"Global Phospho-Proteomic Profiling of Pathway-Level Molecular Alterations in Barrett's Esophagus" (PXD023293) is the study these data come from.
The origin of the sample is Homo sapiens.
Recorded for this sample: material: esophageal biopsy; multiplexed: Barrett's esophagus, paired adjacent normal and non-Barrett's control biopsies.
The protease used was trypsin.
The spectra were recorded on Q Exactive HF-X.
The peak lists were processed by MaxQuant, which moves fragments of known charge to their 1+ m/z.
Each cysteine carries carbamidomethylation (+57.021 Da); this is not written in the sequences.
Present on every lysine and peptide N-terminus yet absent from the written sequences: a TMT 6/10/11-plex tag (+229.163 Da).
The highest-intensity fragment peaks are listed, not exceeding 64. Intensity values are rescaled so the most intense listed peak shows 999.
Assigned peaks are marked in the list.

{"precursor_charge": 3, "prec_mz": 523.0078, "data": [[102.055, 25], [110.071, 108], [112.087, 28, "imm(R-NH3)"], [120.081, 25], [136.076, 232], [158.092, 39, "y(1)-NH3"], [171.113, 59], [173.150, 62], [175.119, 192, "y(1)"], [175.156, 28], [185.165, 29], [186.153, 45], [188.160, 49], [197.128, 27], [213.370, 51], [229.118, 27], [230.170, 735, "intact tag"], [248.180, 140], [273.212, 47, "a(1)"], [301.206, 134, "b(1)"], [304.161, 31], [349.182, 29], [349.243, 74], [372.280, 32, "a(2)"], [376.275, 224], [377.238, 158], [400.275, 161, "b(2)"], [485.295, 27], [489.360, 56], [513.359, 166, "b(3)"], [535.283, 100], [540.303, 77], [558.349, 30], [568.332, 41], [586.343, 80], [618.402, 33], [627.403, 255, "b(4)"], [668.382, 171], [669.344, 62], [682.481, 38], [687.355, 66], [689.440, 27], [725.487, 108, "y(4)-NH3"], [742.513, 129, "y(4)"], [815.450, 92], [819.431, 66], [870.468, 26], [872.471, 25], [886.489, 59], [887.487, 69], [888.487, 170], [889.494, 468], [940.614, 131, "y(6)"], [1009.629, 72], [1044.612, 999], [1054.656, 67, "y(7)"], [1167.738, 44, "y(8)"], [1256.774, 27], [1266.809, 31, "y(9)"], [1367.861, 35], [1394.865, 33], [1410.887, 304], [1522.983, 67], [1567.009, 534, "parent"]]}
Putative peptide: AVLNPTPIKR [99%]
PTMs: only the fixed ones | Elemental formula: C66[13C]8H129N17[15N]2O17 | Monoisotopic mass: 1566.0023 Da | Intensity explained: 37% | Bonds covered: 6 of 9 | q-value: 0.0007 | Protein's organism: Homo sapiens | Order not shown by the fragments: P5-T6, P7-K9